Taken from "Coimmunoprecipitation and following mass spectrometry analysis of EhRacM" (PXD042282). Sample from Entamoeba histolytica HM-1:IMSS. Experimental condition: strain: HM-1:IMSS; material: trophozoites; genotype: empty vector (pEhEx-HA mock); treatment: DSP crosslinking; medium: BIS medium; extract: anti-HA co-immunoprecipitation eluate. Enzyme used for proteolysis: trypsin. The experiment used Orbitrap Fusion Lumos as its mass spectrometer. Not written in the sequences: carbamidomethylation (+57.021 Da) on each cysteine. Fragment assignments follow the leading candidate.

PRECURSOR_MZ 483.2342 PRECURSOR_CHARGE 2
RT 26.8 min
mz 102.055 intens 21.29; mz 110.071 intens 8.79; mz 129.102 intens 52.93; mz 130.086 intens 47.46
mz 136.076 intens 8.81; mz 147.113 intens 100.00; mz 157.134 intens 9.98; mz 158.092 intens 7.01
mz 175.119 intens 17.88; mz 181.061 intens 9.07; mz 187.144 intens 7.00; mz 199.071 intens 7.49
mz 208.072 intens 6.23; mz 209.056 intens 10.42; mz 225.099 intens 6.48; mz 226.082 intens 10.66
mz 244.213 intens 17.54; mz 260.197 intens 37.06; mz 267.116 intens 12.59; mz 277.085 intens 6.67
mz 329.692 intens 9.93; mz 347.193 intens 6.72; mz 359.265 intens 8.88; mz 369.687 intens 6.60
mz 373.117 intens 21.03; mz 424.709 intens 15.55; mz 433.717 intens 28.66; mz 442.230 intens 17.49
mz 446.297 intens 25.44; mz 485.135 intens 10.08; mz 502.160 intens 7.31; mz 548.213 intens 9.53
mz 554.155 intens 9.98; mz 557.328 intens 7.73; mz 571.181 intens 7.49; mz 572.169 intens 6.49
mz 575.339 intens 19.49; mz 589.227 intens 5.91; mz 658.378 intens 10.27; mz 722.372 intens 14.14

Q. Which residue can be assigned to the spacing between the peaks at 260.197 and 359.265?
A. For a gap of 99.068, the match is valine (V), with residue mass 99.068.

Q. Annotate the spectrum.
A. y1 +K = 147.11, y2 +I = 260.20, y3 +V = 359.27, y4 +S = 446.30, y5 +E = 575.34, y6 +M[Oxidation] = 722.37, y1-18 = 129.10, y1-17 = 130.09, y5-18 = 557.33, y6-64 = 658.38, b2-18 = 226.08, b3-18 = 373.12, b4-18 = 502.16, a1 = 102.06, internal M[Oxidation]E = 277.09

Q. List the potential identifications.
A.
1) ENM[Oxidation]ESVIK	0.99

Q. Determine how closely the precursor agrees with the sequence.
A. The error is +0.3 ppm, given a calculated m/z of 483.2341.

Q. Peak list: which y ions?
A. y1, y2, y3, y4, y5 and y6.